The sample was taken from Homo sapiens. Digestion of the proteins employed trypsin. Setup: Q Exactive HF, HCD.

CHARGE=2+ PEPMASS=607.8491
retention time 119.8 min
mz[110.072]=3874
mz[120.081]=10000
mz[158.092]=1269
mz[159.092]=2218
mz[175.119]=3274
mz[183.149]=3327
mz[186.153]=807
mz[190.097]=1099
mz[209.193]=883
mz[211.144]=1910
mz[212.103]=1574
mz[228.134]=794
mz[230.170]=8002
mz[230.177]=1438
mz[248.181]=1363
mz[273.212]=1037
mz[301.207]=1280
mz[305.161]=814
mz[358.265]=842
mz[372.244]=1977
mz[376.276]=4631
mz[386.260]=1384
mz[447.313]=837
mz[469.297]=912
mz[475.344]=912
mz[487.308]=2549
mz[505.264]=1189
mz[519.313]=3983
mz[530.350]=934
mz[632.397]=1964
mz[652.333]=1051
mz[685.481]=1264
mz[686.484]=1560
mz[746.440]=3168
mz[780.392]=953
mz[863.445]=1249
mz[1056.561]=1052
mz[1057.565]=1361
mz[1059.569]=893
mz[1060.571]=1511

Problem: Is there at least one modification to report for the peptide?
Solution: Yes, the following: a TMT 6/10/11-plex tag on the N-terminus.

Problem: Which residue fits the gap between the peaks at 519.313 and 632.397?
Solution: The gap is 113.084, which matches leucine or isoleucine (L/I), residue mass 113.084.

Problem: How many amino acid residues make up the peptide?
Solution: Residue count: 8.

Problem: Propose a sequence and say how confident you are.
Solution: [+229.1629]-AAFLNFFR, 99%

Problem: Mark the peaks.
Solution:
175.119	y1
301.207	b1
372.244	b2
519.313	b3
632.397	b4
746.440	b5
158.092	y1-NH3
305.161	y2-NH3
273.212	a1
120.081	immonium F
230.170	cleaved tag

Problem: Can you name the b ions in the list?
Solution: b1, b2, b3, b4 and b5.